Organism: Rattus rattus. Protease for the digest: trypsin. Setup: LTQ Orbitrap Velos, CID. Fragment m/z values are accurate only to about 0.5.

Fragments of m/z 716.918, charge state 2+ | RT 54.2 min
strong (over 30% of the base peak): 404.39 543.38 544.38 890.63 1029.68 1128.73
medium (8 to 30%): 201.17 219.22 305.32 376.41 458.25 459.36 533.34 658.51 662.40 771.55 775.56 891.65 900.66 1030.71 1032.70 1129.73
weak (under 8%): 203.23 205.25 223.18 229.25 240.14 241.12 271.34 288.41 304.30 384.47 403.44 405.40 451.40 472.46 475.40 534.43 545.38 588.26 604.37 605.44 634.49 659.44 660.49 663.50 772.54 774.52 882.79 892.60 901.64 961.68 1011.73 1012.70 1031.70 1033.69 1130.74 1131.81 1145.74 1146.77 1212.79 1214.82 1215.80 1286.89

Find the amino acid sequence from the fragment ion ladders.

Neutral precursor mass: 1431.821 Da, from m/z 716.918 at charge 2+.

y ladder, starting at 19.018 for water plus a proton, read from the C-terminus:
y2 288.41: +269.39 = perhaps L/I + R (order unknown)
y4 472.46: +184.05 = perhaps A + L/I, or P + S (order unknown)
y5 543.38: +70.92 = A
y6 658.51: +115.13 = D
y7 771.55: +113.04 = L/I
y8 900.66: +129.11 = E
y9 1029.68: +129.02 = E
Difference between MH+ and the last y ion: 403.15 = V with the terminal +304.21

From the N-terminus, the b series, with one proton (1.007) as its origin:
b1 404.39: +403.38 = V with the terminal +304.21
b2 533.34: +128.95 = E
b3 662.40: +129.06 = E
b4 775.56: +113.16 = L/I
b5 890.63: +115.07 = D
b6 961.68: +71.05 = A
b7 1032.70: +71.02 = A
b8 1145.74: +113.04 = L/I
From: last b ion; to: whole peptide (MH+ - H2O); difference: 269.08 = perhaps L/I + R (order unknown)

Reading, N- to C-terminus: (+304.21)-VEELDAAL[269.39 Da] (unresolved stretches are given as masses). Each L may be isoleucine.

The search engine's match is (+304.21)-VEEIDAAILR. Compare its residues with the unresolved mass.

269.39 Da is LR, whose residues add up to 269.185.
The peptide's calculated mass is 1431.824 Da.

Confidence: 99%
What each peak is:
271.34 → y2-NH3
288.41 → y2
376.41 → a1
404.39 → b1
405.40 → b1 iso1
472.46 → y4
533.34 → b2
534.43 → b2 iso1
543.38 → y5
544.38 → y5 iso1
634.49 → a3
658.51 → y6
659.44 → y6 iso1
662.40 → b3
663.50 → b3 iso1
771.55 → y7
772.54 → y7 iso1
775.56 → b4
890.63 → b5
891.65 → b5 iso1
900.66 → y8
901.64 → y8 iso1
961.68 → b6
1011.73 → y9-H2O
1012.70 → y9-NH3
1029.68 → y9
1030.71 → y9 iso1
1032.70 → b7
1033.69 → b7 iso1
1145.74 → b8